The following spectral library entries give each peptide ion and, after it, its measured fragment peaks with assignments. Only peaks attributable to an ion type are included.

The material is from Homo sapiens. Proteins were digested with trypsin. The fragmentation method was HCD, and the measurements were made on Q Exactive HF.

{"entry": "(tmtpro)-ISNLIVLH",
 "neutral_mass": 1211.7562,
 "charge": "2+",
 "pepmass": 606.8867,
 "data": [[110.0717, 35, "imm(H)"], [156.0770, 100, "y1"], [185.1654, 1, "int IV-CO"], [213.1600, 1, "int IV"], [251.1504, 9, "y2-H2O"], [269.1609, 24, "y2"], [305.2146, 4, "cleaved tag"], [315.1667, 1, "int SNL"], [368.2297, 3, "y3"], [390.3040, 4, "a1"], [418.2988, 15, "b1"], [428.2514, 1, "int SNLI"], [505.3315, 4, "b2"], [591.3801, 1, "a3"], [601.3674, 2, "b3-H2O"], [619.3743, 43, "b3"], [704.4640, 10, "a4"], [732.4586, 65, "b4"], [817.5478, 4, "a5"], [845.5429, 38, "b5"], [916.6159, 1, "a6"], [944.6121, 16, "b6"], [1057.7032, 2, "b7"]]}
Confidence: fairly high

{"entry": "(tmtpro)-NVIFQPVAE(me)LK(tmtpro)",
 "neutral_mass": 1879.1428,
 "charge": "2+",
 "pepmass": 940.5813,
 "data": [[101.0715, 3, "imm(Q)"], [120.0813, 4, "imm(F)"], [169.1338, 5, "int PV-CO"], [197.1291, 5, "int PV"], [268.1661, 7, "int PVA"], [276.1348, 5, "int FQ"], [305.2144, 20, "cleaved tag"], [391.2624, 8, "a1"], [411.2242, 9, "int PVAE(me)"], [419.2577, 81, "b1"], [451.3204, 71, "y1"], [490.3311, 34, "a2"], [518.3264, 94, "b2"], [524.3083, 4, "int PVAE(me)L"], [564.4044, 32, "y2"], [603.4163, 13, "a3"], [631.4107, 92, "b3"], [707.4623, 32, "y3"], [761.4512, 4, "b4-NH3"], [877.5684, 7, "y5"], [878.5433, 12, "a5"], [889.5127, 3, "b5-NH3"], [906.5380, 79, "b5"], [974.6221, 100, "y6"], [1084.6703, 8, "y7-H2O"], [1085.6552, 14, "y7-NH3"], [1102.6677, 17, "b7"], [1173.6956, 9, "b8"], [1249.7488, 14, "y8"], [1316.7473, 6, "b9"], [1362.8286, 6, "y9"], [1429.8373, 4, "b10"]]}
Confidence: fairly high

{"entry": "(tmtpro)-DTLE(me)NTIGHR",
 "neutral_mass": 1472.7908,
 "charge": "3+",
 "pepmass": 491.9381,
 "data": [[110.0717, 40, "imm(H)"], [112.0873, 3, "imm(R-NH3)"], [158.0925, 5, "y1-NH3"], [167.0928, 5, "int GH-CO"], [175.1192, 43, "y1"], [188.1034, 3, "int NT-CO"], [195.0878, 10, "int GH"], [198.0874, 5, "int NT-H2O"], [216.0982, 5, "int NT"], [240.0984, 5, "int E(me)N-H2O"], [258.1084, 5, "int E(me)N"], [295.1514, 4, "y2-NH3"], [305.2151, 9, "cleaved tag"], [312.1779, 7, "y2"], [352.1726, 9, "y3-NH3"], [369.1993, 56, "y3"], [420.2412, 39, "b1"], [465.2551, 3, "y4-NH3"], [477.2624, 7, "y8 2+"], [482.2839, 26, "y4"], [503.2791, 14, "b2-H2O"], [521.2897, 100, "b2"], [583.3318, 23, "y5"], [606.3790, 21, "a3"], [616.3634, 10, "b3-H2O"], [634.3741, 76, "b3"], [679.3654, 5, "y6-H2O"], [680.3487, 13, "y6-NH3"], [697.3749, 38, "y6"], [749.4379, 3, "a4"], [777.4332, 22, "b4"], [822.4218, 3, "y7-H2O"], [823.4083, 11, "y7-NH3"], [840.4331, 15, "y7"], [891.4772, 8, "b5"], [974.5147, 3, "b6-H2O"]]}
Confidence: fairly high

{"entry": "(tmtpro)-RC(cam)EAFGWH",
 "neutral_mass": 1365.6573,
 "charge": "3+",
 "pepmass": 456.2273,
 "data": [[102.0555, 3, "imm(E)"], [110.0717, 93, "imm(H)"], [112.0876, 1, "imm(R-NH3)"], [120.0812, 10, "imm(F)"], [156.0770, 100, "y1"], [159.0919, 49, "imm(W)"], [231.1618, 1, "b1 2+"], [305.2139, 3, "cleaved tag"], [342.1567, 3, "y2"], [361.1176, 2, "int C(cam)EA"], [375.6988, 2, "b3 2+"], [399.1784, 2, "y3"], [411.2174, 2, "b4 2+"], [484.7508, 4, "b5 2+"], [513.2634, 9, "b6 2+"], [546.2477, 2, "y4"], [604.3205, 2, "b2-NH3"], [606.3023, 1, "b7 2+"], [733.3676, 3, "b3-NH3"], [750.3909, 1, "b3"], [804.4041, 3, "b4-NH3"], [821.4247, 2, "b4"], [997.5200, 5, "a6"], [1025.5209, 10, "b6"]]}
Confidence: high

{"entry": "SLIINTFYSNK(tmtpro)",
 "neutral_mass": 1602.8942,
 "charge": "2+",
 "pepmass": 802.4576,
 "data": [[120.0812, 20, "imm(F)"], [136.0760, 13, "imm(Y)"], [173.1288, 35, "a2"], [188.1031, 4, "int NT-CO"], [198.0876, 5, "int NT-H2O"], [199.1808, 16, "int LI-CO"], [201.1237, 100, "b2"], [216.0982, 17, "int NT"], [221.1288, 4, "int TF-CO"], [227.1757, 13, "int LI"], [228.1346, 12, "int IN"], [249.1237, 6, "int TF"], [296.1972, 9, "b3-H2O"], [305.2147, 23, "cleaved tag"], [311.1713, 13, "int INT-H2O"], [314.2077, 78, "b3"], [329.1823, 11, "int INT"], [341.2185, 8, "int IIN"], [345.1561, 8, "int NTF-H2O"], [363.1663, 8, "int NTF"], [427.2924, 8, "b4"], [451.3206, 47, "y1"], [548.3323, 4, "y2-NH3"], [565.3639, 44, "y2"], [624.3743, 5, "b6-H2O"], [634.3844, 4, "y3-H2O"], [635.3708, 8, "y3-NH3"], [652.3963, 100, "y3"], [797.4466, 5, "y4-H2O"], [798.4359, 7, "y4-NH3"], [815.4599, 89, "y4"], [945.5035, 3, "y5-NH3"], [962.5292, 44, "y5"], [1063.5752, 20, "y6"], [1159.6118, 5, "y7-H2O"], [1160.5955, 12, "y7-NH3"], [1177.6201, 23, "y7"], [1273.6786, 4, "y8-NH3"], [1290.7031, 6, "y8"]]}
Confidence: high